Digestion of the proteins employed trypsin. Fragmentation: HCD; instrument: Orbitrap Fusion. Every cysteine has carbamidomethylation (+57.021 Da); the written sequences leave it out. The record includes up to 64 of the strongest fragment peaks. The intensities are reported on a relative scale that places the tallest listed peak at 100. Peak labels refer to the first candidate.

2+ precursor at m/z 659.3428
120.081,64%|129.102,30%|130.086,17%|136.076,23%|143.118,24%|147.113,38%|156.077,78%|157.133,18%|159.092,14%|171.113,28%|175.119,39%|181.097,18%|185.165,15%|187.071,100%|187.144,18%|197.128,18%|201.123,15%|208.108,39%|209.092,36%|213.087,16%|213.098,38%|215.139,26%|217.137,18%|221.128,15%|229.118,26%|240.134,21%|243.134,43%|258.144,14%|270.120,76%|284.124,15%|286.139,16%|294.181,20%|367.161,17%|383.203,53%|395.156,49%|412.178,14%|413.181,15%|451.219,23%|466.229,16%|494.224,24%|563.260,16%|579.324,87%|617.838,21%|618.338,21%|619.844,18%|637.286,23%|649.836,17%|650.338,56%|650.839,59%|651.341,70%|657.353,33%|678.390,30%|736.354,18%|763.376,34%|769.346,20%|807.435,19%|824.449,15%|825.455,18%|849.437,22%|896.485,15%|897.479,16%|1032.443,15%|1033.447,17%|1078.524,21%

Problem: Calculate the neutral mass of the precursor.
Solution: By the relation M = (m/z − 1.00728) × 2, M is 1316.671 Da.

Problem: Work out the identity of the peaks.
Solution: 156.077 -> y1 +H, 213.098 -> y2 +G, 270.120 -> y3 +G, 383.203 -> y4 +I, 579.324 -> y6 +PV, 678.390 -> y7 +V, 807.435 -> y8 +E, 412.178 -> b4, 208.108 -> b2-H2O, 209.092 -> b2-NH3, 395.156 -> b4-NH3, 494.224 -> b5-NH3, 650.338 -> p-H2O++, 284.124 -> internal-PGE, 286.139 -> internal-GEV, 650.839 -> p-H2O++ iso1, 651.341 -> p-H2O++ iso2

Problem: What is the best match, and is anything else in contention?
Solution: QPGEVEVPVIGGH
Match confidence: 99%